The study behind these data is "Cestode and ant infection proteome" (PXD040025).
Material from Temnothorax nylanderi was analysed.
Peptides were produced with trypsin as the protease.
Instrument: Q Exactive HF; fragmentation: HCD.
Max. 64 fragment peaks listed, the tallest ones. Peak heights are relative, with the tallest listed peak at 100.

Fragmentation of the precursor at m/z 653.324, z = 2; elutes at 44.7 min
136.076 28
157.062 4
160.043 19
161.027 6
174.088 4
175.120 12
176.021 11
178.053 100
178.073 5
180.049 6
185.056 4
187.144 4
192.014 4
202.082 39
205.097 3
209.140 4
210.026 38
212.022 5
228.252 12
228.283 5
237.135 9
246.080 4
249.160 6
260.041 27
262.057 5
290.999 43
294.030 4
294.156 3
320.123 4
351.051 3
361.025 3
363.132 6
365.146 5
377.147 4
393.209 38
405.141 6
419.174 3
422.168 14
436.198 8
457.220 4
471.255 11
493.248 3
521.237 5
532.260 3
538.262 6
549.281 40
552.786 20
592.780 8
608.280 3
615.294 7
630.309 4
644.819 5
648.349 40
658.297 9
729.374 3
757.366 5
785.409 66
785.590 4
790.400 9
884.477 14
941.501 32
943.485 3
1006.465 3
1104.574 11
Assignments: 175.12 = y1 +R, 436.20 = y3 +C[Carbamidomethyl]T, 549.28 = y4 +L, 648.35 = y5 +V, 785.41 = y6 +H, 393.21 = y6 2+, 884.48 = y7 +V, 941.50 = y8 +G, 471.26 = y8 2+, 1104.57 = y9 +Y, 552.79 = y9 2+, 202.08 = b2 +SN, 365.15 = b3 +Y, 422.17 = b4 +G, 521.24 = b5 +V, 658.30 = b6 +H, 757.37 = b7 +V, 419.17 = y3-NH3, 532.26 = y4-NH3, 185.06 = b2-NH3, 405.14 = b4-NH3, 174.09 = a2, 729.37 = a7, 209.14 = internal VH-CO, 237.14 = internal VH, 294.16 = internal GVH, 457.22 = internal YGVH, 136.08 = imm. Y
Putative IDs: {"SNYGVHVLC[Carbamidomethyl]TR": "99%"}
Matched intensity: 53%
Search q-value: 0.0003
Protein: Apolipophorins (LOC112453878, A0A6J1PMU0)
Residues: 2905-2915
Measured neutral mass: 1304.633 Da